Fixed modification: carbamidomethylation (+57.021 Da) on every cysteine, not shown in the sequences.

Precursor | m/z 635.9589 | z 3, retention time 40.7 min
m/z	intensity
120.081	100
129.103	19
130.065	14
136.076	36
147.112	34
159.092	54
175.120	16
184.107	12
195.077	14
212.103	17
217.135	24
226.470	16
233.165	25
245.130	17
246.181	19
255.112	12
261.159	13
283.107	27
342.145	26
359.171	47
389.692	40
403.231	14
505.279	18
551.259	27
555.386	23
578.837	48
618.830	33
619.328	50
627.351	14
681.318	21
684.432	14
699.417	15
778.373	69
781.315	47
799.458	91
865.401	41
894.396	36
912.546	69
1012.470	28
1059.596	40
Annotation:
175.120: y1 +R
403.231: y3 +VE
681.318: y5 +YD
778.373: y6 +P
389.692: y6++
865.401: y7 +S
1012.470: y8 +F
781.315: b6
894.396: b7 +L
120.081: imm F
136.076: imm Y
Candidates:
1) KNEDMYLFSPYDVER [0.99]
Formula: C85H124N20O28S
Theoretical neutral mass: 1904.8615 Da
Precursor error: -3.5 ppm
Cleavages seen: 7 of 14
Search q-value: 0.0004
Neutral mass: 1904.855 Da
Residues the ladder does not order: K1-Y6, Y11-D12, V13-E14

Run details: Conditions of this sample: organism: Mycobacterium smegmatis; material: cell lysate immunoprecipitate; treatment: anti-FLAG pull-down; time: 12 h growth. For digestion, trypsin was used. Mass spectrometer: orbitrap. Fragmentation method: HCD.